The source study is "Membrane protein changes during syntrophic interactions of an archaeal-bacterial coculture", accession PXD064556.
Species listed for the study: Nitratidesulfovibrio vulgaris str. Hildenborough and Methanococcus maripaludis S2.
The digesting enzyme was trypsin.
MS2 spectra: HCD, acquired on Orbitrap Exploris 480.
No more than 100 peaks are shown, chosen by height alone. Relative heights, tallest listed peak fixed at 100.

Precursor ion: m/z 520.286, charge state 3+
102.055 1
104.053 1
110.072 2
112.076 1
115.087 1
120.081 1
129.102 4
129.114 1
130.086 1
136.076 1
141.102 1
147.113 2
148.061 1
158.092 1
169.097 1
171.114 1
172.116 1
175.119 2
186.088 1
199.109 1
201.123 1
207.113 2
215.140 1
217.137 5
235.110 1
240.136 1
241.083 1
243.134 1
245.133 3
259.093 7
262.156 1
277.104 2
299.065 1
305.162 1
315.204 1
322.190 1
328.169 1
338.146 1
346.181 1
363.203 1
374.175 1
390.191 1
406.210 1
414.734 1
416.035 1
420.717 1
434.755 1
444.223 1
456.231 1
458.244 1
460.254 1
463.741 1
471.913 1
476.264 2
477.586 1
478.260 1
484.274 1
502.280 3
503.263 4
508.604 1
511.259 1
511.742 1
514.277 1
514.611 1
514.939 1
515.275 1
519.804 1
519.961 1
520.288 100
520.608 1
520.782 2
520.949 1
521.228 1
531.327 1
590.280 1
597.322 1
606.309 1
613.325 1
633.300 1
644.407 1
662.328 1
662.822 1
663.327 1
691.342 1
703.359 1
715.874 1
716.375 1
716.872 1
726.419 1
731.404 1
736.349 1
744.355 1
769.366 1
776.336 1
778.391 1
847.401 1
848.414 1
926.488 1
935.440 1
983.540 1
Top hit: KGYNLDSHLEVRK - 0.99
Modifications: none; Share of listed intensity explained: 10%; Bonds covered: 6 of 12; Protein: Uncharacterized iron-sulfur protein MMP1067 (MMP1067, Q6LYC4)
Ion assignments: y1 147.11; y4 531.33; y5 644.41; y7++ 434.76; y8 983.54; y12++ 715.87; y12+++ 477.59; b6 691.34; b6++ 346.18; y1-H2O 129.10; y1-NH3 130.09; y10-NH3++ 597.32; b2-NH3 169.10; precursor-H2O+++ 514.28; precursor-NH3+++ 514.61; immonium E 102.06; immonium H 110.07; immonium R 129.11; immonium Y 136.08; y12++ M+1 716.38; y12++ M+2 716.87